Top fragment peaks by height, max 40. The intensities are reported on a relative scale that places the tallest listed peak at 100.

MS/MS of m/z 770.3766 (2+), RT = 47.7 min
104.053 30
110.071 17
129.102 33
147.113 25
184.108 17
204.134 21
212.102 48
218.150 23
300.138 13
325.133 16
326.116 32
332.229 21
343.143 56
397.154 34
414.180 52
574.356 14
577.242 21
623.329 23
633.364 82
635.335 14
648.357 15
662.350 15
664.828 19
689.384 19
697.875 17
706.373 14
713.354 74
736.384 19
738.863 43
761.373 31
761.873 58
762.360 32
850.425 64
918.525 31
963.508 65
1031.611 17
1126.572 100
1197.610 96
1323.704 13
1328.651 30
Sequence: NPMAYLNTTSDKGK
Confidence: firm
PTMs: none
Molecular formula: C65H106N18O23S
Precursor error: -0.8 ppm
Backbone bonds with an ion: 11 of 13
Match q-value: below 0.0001
Residues whose order the peaks leave open: T9-D11
What each peak is:
104.053 30 M immonium
110.071 17 ?
129.102 33 y1-H2O
147.113 25 y1
184.108 17 a2
204.134 21 y2
212.102 48 b2
218.150 23 ?
300.138 13 PMA internal
325.133 16 b3-H2O
326.116 32 b3-NH3
332.229 21 y3
343.143 56 b3
397.154 34 b4-NH3
414.180 52 b4
574.356 14 ?
577.242 21 b5
623.329 23 ?
633.364 82 ?
635.335 14 y6
648.357 15 ?
662.350 15 ?
664.828 19 y12 2+
689.384 19 ?
697.875 17 ?
706.373 14 ?
713.354 74 y13 2+
736.384 19 y7
738.863 43 ?
761.373 31 precursor-H2O 2+
761.873 58 ?
762.360 32 ?
850.425 64 y8
918.525 31 ?
963.508 65 y9
1031.611 17 ?
1126.572 100 y10
1197.610 96 y11
1323.704 13 ?
1328.651 30 y12
Likely also present: FGAPHITKDGVTVAK (2+, m/z 770.93): y2 (218.150) | y6 (574.356) | b6 (623.329) | y7 (689.384) | y9 (918.525) | y10 (1031.611) | b13 (1323.704)

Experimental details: For digestion, trypsin was used. The peptide ions were fragmented by HCD; the mass spectrometer was Orbitrap Exploris 480.